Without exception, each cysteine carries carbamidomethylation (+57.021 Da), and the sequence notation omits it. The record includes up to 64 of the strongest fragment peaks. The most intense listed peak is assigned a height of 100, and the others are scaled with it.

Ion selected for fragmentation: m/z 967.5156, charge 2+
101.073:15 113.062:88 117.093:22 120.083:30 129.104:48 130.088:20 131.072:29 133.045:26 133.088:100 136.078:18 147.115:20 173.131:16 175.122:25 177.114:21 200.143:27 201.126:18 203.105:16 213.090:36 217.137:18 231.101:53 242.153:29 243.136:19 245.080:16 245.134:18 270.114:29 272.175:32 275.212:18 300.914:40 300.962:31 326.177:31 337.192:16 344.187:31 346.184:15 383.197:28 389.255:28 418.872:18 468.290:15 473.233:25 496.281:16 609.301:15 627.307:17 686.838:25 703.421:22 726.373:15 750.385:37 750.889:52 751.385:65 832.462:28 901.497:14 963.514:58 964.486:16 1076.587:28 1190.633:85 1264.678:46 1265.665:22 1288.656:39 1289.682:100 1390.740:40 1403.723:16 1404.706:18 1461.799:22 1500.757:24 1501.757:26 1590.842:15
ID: TELEATVNLMENSITIR - 99%
Molecular formula: C81H140N22O30S
Monoisotopic mass: 1932.9826 Da
Precursor mass error: +17.6 ppm
Bond coverage: 12 of 16
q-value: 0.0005
Taxon: Carnobacterium divergens
Observed mass: 1933.017 Da
Fragment annotation: y11 = 1289.682, y10 = 1190.633, y8 = 963.514, b2 = 231.101, y12 = 1390.740, b2-H2O = 213.090, b3 = 344.187, b3-H2O = 326.177, y3 = 389.255, y9 = 1076.587, y7 = 832.462, b4 = 473.233, y1 = 175.122, y6 = 703.421, y13 = 1461.799, b6-H2O = 627.307, a2 = 203.105, b7-H2O = 726.373, y14 = 1590.842

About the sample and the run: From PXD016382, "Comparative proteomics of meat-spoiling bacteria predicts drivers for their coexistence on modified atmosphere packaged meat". Sample conditions: material: bacterial cells; medium: meat simulation medium; time: exponential growth phase. The protein sample was treated with trypsin for digestion. Instrument: Q Exactive HF-X (fragmentation by HCD).